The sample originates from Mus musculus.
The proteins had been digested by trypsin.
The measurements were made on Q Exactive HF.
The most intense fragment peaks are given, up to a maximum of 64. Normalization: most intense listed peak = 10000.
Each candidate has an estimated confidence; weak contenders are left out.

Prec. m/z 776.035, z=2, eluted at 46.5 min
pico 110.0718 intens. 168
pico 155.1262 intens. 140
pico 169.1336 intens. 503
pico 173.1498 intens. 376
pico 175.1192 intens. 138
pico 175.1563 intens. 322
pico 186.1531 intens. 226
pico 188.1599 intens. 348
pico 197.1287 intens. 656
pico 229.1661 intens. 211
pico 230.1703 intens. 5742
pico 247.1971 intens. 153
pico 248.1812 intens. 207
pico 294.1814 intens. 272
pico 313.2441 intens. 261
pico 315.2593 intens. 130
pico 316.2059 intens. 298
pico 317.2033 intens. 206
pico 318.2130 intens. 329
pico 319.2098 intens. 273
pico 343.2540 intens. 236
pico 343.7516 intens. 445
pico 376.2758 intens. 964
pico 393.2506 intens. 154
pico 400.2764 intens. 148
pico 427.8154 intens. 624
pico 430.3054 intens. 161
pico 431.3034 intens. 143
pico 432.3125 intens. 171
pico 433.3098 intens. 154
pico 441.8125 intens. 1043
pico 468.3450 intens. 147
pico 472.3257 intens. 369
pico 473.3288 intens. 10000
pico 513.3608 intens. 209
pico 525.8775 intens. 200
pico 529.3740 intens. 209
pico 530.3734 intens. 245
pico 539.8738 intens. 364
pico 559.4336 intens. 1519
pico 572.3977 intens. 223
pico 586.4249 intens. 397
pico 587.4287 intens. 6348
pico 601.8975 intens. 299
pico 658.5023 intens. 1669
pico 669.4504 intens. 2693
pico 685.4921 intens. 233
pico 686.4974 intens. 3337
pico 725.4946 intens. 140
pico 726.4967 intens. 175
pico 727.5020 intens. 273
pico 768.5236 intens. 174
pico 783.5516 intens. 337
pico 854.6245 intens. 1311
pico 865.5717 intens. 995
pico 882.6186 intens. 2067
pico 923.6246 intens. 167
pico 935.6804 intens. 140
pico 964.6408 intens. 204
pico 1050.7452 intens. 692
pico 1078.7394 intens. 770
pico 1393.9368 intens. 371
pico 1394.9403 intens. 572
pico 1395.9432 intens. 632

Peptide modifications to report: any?
Yes. Mods: a TMT 6/10/11-plex tag on the N-terminus, a TMT 6/10/11-plex tag on K1 and a TMT 6/10/11-plex tag on K8.

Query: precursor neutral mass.
1550.055 Da, obtained as 2 × (m/z − 1.00728).

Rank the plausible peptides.
[+229.1629]-K[+229.1629]VPVPVPK[+229.1629], probability 99%

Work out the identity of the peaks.
376.2758 y1
473.3288 y2
572.3977 y3
669.4504 y4
768.5236 y5
865.5717 y6
964.6408 y7
587.4287 b1
686.4974 b2
783.5516 b3
882.6186 b4
441.8125 b4^2
1078.7394 b6
539.8738 b6^2
559.4336 a1
658.5023 a2
854.6245 a4
1050.7452 a6
169.1336 internal VP-CO
197.1287 internal VP
294.1814 internal PVP
393.2506 internal VPVP
230.1703 tag ion